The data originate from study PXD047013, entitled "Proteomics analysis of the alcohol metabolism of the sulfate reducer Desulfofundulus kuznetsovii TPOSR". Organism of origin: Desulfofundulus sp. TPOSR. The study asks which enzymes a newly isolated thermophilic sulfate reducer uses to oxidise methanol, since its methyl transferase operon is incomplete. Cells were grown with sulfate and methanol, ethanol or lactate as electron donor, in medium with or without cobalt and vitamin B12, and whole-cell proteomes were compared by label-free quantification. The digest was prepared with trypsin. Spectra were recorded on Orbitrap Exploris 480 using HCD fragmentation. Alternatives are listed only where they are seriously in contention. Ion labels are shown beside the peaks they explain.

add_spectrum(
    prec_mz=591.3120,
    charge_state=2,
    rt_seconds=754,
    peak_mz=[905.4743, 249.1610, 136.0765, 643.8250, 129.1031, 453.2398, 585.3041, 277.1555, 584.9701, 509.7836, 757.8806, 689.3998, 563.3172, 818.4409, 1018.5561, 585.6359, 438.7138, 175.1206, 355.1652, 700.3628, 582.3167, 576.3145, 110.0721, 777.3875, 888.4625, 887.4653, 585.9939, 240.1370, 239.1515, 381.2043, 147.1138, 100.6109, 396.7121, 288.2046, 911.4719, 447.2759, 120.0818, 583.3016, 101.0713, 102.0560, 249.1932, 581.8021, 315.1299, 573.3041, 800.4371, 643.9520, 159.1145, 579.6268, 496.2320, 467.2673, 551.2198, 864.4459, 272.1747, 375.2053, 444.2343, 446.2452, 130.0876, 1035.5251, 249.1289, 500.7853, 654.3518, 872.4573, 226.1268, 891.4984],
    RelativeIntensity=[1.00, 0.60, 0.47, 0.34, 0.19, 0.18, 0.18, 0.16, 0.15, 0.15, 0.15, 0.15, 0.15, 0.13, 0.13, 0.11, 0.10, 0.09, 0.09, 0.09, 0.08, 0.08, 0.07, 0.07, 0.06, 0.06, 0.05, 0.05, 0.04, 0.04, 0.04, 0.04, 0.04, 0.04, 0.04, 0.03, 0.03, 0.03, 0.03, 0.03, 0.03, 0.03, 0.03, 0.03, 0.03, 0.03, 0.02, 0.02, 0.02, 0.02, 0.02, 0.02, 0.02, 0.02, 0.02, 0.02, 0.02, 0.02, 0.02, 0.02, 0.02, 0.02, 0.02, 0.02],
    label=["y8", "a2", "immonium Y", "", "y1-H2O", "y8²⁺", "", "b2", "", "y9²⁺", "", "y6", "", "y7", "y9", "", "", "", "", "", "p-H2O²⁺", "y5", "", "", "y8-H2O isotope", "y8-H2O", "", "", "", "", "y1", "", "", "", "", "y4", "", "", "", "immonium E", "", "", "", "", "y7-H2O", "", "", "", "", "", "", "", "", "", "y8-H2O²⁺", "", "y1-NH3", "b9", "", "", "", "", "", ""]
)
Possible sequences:
1. YLSEIERGSK | 90%
Explained intensity: 59%
Bond coverage: 7 of 9
Order not fixed by the main ion series: R7-S9